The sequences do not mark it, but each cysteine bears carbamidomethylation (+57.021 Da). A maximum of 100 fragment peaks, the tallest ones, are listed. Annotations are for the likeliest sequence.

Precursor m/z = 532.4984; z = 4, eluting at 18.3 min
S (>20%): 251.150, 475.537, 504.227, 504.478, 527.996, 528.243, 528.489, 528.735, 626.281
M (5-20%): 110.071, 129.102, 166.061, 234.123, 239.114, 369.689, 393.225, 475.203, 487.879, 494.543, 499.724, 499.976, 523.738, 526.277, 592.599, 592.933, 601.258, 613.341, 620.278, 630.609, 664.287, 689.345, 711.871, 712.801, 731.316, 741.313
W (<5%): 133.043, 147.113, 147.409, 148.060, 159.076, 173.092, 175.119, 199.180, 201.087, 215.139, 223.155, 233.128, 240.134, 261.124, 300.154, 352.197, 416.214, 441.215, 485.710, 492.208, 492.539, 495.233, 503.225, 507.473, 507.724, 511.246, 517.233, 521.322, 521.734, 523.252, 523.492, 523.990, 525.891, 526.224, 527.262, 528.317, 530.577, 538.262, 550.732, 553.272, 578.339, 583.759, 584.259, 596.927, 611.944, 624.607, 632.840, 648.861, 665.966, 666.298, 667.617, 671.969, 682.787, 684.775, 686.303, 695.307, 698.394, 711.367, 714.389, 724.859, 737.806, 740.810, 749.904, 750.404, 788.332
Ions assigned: parent-NH3^4+ 528.243, y(16)^3+ 626.281, parent-H2O^4+ 527.996, y(17)^4+ 504.227, y(17)^4+ isotope 504.478, b(2) 251.150, y(12)^2+ 731.316, y(6)^2+ 369.689, y(15)^3+ isotope 592.933, y(15)^3+ 592.599, int HT 239.114, y(12)^3+ 487.879, Imm-H 110.071, y(3) 393.225, y(10)^2+ 601.258, y(9)^2+ 550.732, y(11)^2+ 682.787, y(17)^3+ 671.969, y(13)^3+ 530.577, b(3) 352.197, a(2) 223.155, y(1) 175.119, b(12)^2+ 695.307, b(12)-H2O^2+ 686.303, Imm-C(cam) 133.043, b(5) 538.262, y(5) 578.339, int TG 159.076, int TGEK 416.214, y(4) 521.322, int PY-CO 233.128, int PY 261.124
Peptide: IHTGEKPYTCSDCGKAFR, 99%
Mods: only the fixed ones
Chemical formula: C90H139N27O29S2
Mass error: -1.3 ppm
Intensity explained: 53%
Residues the ladder does not order: G4-E5, C10-D12, A16-F17

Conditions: Sample details: run type: standard. The method of fragmentation was HCD. These are synthetic peptides, not a digest.